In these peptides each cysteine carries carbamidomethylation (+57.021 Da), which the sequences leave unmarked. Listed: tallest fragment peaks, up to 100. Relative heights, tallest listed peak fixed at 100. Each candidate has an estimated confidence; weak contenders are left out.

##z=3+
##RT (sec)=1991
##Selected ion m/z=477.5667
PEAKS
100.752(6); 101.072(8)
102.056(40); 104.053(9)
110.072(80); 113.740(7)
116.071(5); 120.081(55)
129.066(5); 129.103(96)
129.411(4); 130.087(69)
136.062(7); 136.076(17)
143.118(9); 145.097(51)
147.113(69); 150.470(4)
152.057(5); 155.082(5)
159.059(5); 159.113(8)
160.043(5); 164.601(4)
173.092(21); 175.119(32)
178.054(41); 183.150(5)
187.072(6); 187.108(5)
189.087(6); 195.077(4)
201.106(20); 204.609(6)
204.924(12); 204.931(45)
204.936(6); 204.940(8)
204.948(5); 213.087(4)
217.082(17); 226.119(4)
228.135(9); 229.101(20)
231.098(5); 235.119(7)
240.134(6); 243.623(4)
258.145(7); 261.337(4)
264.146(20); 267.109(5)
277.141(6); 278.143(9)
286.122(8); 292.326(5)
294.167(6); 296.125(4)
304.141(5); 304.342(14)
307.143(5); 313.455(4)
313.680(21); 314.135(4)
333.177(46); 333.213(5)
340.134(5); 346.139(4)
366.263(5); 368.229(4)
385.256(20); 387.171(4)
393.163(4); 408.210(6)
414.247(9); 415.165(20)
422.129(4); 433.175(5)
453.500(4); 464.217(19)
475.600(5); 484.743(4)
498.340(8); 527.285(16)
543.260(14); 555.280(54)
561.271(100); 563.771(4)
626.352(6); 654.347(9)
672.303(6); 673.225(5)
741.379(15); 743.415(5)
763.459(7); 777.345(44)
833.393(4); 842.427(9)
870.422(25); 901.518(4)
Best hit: HRNFVSEPMGEK (prob. 99%)
Mods: none
Elemental formula: C61H95N19O19S
Theoretical neutral mass: 1429.6772 Da
Precursor mass error: +0.7 ppm
Share of listed intensity explained: 62%
Bond coverage: 9 of 11
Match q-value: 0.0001
Observed mass: 1429.678 Da
Order taken from the database: H1-R2, G10-E11
Matched peaks: y5+ 561.271 | y1-H2O+ 129.103 | H immonium 110.072 | y1-NH3+ 130.087 | y1+ 147.113 | F immonium 120.081 | b4+ 555.280 | y3+ 333.177 | y7+ 777.345 | E immonium 102.056 | b7+ 870.422 | PM-CO internal 201.106 | PM internal 229.101 | EPMG internal 415.165 | y4+ 464.217 | SE internal 217.082 | a4+ 527.285 | b6+ 741.379 | y5-H2O+ 543.260 | b4++ 278.143 | b5+ 654.347 | M immonium 104.053 | a7+ 842.427 | PMG internal 286.122 | VS-CO internal 159.113 | y2-H2O+ 258.145 | SE-CO internal 189.087 | b2+ 294.167 | b3+ 408.210 | y6-H2O+ 672.303 | a5+ 626.352 | b3++ 204.609 | b2-NH3+ 277.141 | GE internal 187.072 | VS internal 187.108 | SEP internal 314.135 | SEP-H2O internal 296.125

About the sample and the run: The proteins underwent trypsin digestion. Mass spectrometer: Q Exactive.